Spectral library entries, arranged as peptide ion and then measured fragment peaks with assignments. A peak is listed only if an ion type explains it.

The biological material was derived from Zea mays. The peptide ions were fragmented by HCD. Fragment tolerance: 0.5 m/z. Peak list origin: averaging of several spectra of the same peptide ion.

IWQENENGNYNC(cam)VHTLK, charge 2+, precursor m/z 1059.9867
(147.06,606) y(1)
(272.11,535) a(2)
(300.11,886) b(2)
(361.29,743) y(3)
(498.19,914) y(4)
(597.27,359) y(5)
(757.24,386) y(6)
(871.45,438) y(7)
(1034.35,584) y(8)
(1051.30,999) precursor-H2O^2
(1205.54,371) y(10)
(1319.62,356) y(11)
(1562.74,344) y(13)
Confidence in the match: 99%

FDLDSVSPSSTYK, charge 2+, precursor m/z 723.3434
(147.13,160) y(1)
(578.43,99) b(5)
(682.47,639) y(6)
(751.49,91) y(7)-H2O
(769.45,999) y(7)
(955.58,507) y(9)
(956.57,165) y(9) M+1
(1052.54,95) y(10)-H2O
(1070.55,516) y(10)
(1183.66,205) y(11)
(1299.73,57) b(12)
Confidence in the match: 99%

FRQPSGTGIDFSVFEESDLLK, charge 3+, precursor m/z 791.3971
(147.19,129) y(1)
(260.22,107) y(2)
(287.22,103) b(2)-NH3
(304.28,105) b(2)
(373.38,141) y(3)
(432.35,117) b(3)
(521.50,107) b(10)-H2O^2
(530.37,170) b(10)^2
(575.42,204) y(5)
(616.42,149) b(5)
(638.55,124) b(12)-H2O^2
(673.53,115) b(6)
(704.52,338) y(6)
(705.50,110) y(6) M+1
(774.50,136) b(7)
(815.50,109) y(7)-H2O
(831.51,416) b(8)
(832.49,194) b(8) M+1
(833.54,444) y(7)
(834.52,208) y(7) M+1
(916.60,161) a(9)
(944.61,264) b(9)
(980.59,999) y(8)
(981.59,422) y(8) M+1
(1059.61,590) b(10)
(1060.61,234) b(10) M+1
(1079.63,239) y(9)
(1080.66,120) y(9) M+1
(1166.68,230) y(10)
(1167.68,126) y(10) M+1
(1275.70,217) b(12)-H2O
(1276.73,121) b(12)-H2O M+1
Confidence in the match: 99%